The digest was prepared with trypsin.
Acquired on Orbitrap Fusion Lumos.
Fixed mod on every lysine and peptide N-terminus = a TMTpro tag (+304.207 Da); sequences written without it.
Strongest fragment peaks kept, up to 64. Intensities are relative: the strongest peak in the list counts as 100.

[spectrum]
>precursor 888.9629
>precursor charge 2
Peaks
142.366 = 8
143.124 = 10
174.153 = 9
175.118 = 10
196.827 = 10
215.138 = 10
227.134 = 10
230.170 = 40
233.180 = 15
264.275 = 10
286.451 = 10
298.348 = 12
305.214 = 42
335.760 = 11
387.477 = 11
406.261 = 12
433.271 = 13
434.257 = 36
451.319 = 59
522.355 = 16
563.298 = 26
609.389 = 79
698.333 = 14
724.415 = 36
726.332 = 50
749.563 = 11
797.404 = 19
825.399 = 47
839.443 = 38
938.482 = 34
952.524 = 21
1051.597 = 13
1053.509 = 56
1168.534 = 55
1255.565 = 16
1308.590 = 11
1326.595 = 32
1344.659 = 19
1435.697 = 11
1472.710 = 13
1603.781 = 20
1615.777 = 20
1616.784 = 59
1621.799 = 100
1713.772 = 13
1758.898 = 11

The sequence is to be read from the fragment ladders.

Precursor: m/z 888.9629; charge: 2+; neutral mass: 1775.911 Da.

The y ions, taken from the C-terminus, build up from water plus a proton (19.018):
y1 451.319: +432.301 = K(+304.21)
y2 522.355: +71.036 = A
y3 609.389: +87.034 = S
y4 724.415: +115.026 = D
y5 839.443: +115.028 = D
y6 952.524: +113.081 = L/I
y7 1051.597: +99.073 = V
From the last y ion up to MH+: 725.32 = a gap that this step does not resolve

b ladder (N-terminus first), start = proton (1.007):
b1 434.257: +433.250 = E with the terminal +304.21
b2 563.298: +129.041 = E
b3 726.332: +163.034 = M(+31.99)
b4 825.399: +99.067 = V
b5 938.482: +113.083 = L/I
b6 1053.509: +115.027 = D
b7 1168.534: +115.025 = D
b8 1255.565: +87.031 = S
b9 1326.595: +71.030 = A
From the final b ion to the full peptide (MH+, water subtracted): 432.31 = K(+304.21)

The peptide comes out as EEM[Dioxidation]VLDDSAK, calculated mass 1775.911 Da. Caveat: nothing in these steps tells L from I.

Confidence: 90%
Assigned peaks: 305.214 -> whole tag, 406.261 -> a1, 434.257 -> b1, 451.319 -> y1, 522.355 -> y2, 563.298 -> b2, 609.389 -> y3, 698.333 -> a3, 724.415 -> y4, 726.332 -> b3, 797.404 -> a4, 825.399 -> b4, 839.443 -> y5, 938.482 -> b5, 952.524 -> y6, 1051.597 -> y7, 1053.509 -> b6, 1168.534 -> b7, 1255.565 -> b8, 1308.590 -> b9-H2O, 1326.595 -> b9